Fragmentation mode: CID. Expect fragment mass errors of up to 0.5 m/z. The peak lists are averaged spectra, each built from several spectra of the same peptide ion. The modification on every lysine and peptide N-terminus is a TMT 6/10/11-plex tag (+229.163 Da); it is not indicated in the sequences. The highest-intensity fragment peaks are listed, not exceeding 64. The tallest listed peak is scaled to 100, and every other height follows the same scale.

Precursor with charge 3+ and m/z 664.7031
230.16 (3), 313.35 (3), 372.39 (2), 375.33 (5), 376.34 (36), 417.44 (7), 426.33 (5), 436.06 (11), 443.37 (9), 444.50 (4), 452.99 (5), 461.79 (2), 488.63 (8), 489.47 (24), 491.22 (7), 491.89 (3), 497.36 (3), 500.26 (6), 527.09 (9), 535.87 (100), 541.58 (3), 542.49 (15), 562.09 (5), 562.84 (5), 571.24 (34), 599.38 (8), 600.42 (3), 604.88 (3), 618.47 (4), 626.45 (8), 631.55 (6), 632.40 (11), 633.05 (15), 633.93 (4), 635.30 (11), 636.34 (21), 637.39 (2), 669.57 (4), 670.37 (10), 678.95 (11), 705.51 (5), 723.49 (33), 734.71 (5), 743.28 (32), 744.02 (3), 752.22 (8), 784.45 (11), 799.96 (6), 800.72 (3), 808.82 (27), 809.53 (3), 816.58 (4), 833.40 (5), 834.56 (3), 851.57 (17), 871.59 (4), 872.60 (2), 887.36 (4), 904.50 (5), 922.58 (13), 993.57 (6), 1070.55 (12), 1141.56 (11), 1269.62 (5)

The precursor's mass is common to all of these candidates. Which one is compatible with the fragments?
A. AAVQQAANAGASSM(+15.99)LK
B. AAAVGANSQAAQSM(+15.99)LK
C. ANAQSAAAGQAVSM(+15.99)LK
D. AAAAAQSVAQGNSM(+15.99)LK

Choose B, AAAVGANSQAAQSM(+15.99)LK. b and y ions matched in the spectrum: 9 for A, 21 for B, 5 for C and 8 for D.

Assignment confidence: 0.99
Peaks accounted for: b2 372.39; y1 376.34; b8++ 436.06; b3 443.37; y6++ 461.79; y2 489.47; y7++ 497.36; b10-H2O++ 527.09; b10++ 535.87; b4 542.49; b11++ 571.24; b5 599.38; b5 iso1 600.42; y9++ 604.88; y3-H2O 618.47; b12++ 635.30; y3 636.34; y3 iso1 637.39; b6 670.37; b13++ 678.95; y4-H2O 705.51; y4 723.49; b14-H2O++ 743.28; b7 784.45; b15++ 808.82; y5 851.57; b8 871.59; b8 iso1 872.60; y6-H2O 904.50; y6 922.58; y7 993.57; b10 1070.55; b11 1141.56; b12 1269.62